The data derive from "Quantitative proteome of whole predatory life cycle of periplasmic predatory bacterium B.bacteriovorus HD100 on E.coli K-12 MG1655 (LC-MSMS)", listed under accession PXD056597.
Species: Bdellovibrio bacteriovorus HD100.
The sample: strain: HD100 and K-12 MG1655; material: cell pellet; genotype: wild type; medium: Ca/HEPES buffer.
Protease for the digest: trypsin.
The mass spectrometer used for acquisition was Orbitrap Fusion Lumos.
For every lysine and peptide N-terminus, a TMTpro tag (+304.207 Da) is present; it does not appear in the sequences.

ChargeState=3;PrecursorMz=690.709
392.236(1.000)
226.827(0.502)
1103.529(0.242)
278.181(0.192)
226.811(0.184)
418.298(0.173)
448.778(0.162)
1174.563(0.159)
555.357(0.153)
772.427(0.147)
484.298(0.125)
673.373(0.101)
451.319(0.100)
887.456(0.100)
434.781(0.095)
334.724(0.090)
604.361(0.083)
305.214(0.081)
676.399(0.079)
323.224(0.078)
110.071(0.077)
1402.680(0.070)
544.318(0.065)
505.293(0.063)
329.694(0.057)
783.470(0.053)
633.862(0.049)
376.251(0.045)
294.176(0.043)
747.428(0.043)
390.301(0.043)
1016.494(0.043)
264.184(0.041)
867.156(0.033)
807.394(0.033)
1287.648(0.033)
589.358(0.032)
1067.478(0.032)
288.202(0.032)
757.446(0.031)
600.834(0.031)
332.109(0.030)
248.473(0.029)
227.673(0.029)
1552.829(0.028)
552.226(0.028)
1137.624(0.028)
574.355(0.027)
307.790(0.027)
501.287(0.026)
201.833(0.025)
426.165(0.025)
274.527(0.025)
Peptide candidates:
- LHLDLASEDVEQQIR, fair, 70%
- LHLDLASEDVEQQLR, speculative, 30%
The sequence fits with Ile and with Leu.
Precursor neutral mass: 2069.105 Da
Labelled peaks under the best match:
392.236(1.000) "b4++"
226.827(0.502) "?"
1103.529(0.242) "y9"
278.181(0.192) "b2++"
226.811(0.184) "?"
418.298(0.173) "b1"
448.778(0.162) "b5++"
1174.563(0.159) "y10"
555.357(0.153) "b2"
772.427(0.147) "y6"
484.298(0.125) "b6++"
673.373(0.101) "?"
451.319(0.100) "?"
887.456(0.100) "y7"
434.781(0.095) "?"
334.724(0.090) "b3++"
604.361(0.083) "?"
305.214(0.081) "cleaved tag"
676.399(0.079) "?"
323.224(0.078) "?"
110.071(0.077) "H immonium"
1402.680(0.070) "y12"
544.318(0.065) "y4"
505.293(0.063) "?"
329.694(0.057) "?"
783.470(0.053) "b4"
633.862(0.049) "?"
376.251(0.045) "?"
294.176(0.043) "?"
747.428(0.043) "?"
390.301(0.043) "a1"
1016.494(0.043) "y8"
264.184(0.041) "?"
867.156(0.033) "?"
807.394(0.033) "?"
1287.648(0.033) "y11"
589.358(0.032) "?"
1067.478(0.032) "?"
288.202(0.032) "y2"
757.446(0.031) "?"
600.834(0.031) "?"
332.109(0.030) "int SED"
248.473(0.029) "?"
227.673(0.029) "?"
1552.829(0.028) "?"
552.226(0.028) "?"
1137.624(0.028) "?"
574.355(0.027) "?"
307.790(0.027) "?"
501.287(0.026) "?"
201.833(0.025) "?"
426.165(0.025) "?"
274.527(0.025) "?"